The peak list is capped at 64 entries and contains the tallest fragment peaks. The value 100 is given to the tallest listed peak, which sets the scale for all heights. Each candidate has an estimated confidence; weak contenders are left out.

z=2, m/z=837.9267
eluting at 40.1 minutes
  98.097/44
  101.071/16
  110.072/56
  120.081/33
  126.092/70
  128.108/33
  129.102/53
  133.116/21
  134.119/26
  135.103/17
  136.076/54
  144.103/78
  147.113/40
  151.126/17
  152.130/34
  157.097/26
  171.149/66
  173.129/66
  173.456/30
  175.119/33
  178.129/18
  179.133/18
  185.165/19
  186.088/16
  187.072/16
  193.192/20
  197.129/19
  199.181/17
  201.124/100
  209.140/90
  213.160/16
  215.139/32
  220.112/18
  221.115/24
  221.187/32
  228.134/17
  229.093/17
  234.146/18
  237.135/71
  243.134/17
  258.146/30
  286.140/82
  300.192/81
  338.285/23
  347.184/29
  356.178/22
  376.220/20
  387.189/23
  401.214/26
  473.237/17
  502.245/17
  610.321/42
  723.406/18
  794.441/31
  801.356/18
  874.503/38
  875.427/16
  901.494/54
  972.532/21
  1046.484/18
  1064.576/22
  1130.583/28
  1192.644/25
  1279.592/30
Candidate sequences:
1. HVQDASYPFLIQEK (0.60)
2. other (0.40)
Marked peaks:
101.071 imm Q
110.072 imm H
120.081 imm F
129.102 y(1)-H2O
136.076 imm Y
147.113 y(1)
209.140 a(2)
237.135 b(2)
258.146 y(2)-H2O
347.184 b(3)-H2O
387.189 y(3)-NH3
801.356 b(7)
874.503 y(7)

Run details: The proteins underwent trypsin digestion. Fragmentation was carried out by HCD, with Orbitrap Fusion Lumos as the instrument.